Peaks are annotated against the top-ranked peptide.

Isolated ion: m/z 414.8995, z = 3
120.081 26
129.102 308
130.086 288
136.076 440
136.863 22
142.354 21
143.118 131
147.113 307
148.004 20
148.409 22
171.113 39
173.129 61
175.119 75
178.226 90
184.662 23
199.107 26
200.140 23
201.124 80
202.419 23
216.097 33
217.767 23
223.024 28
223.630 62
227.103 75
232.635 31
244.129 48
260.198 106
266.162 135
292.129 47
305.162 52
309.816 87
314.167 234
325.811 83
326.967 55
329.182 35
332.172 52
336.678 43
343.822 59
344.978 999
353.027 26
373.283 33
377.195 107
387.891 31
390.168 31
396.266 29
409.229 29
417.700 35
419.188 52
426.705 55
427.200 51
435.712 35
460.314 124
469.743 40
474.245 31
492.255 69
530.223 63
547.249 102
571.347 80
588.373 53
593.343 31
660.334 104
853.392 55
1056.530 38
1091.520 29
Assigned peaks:
129.102 y1-H2O+
130.086 y1-NH3+
136.076 Y immonium
147.113 y1+
260.198 y2+
266.162 b2+
329.182 internal QSL
373.283 y3+
390.168 internal PEY
409.229 precursor-NH3+++
426.705 b7-H2O++
427.200 b7-NH3++
435.712 b7++
460.314 y4+
474.245 b4-H2O+
492.255 b4+
571.347 y5-NH3+
588.373 y5+
853.392 b7-NH3+
Interpretation: HKPEYQSLLK
Probability correct: 0.99
Modifications: none | Chemical formula: C57H91N15O16 | Matched intensity: 40% | Backbone bonds with an ion: 7 of 9 | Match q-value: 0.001 | Organism: Plasmodium berghei | Measured neutral mass: 1241.677 Da

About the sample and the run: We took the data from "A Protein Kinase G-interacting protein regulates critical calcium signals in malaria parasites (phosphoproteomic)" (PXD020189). Taxon: Plasmodium berghei ANKA. Sample details: strain: ANKA. Cleaved with trypsin. Measured on Orbitrap Fusion Lumos.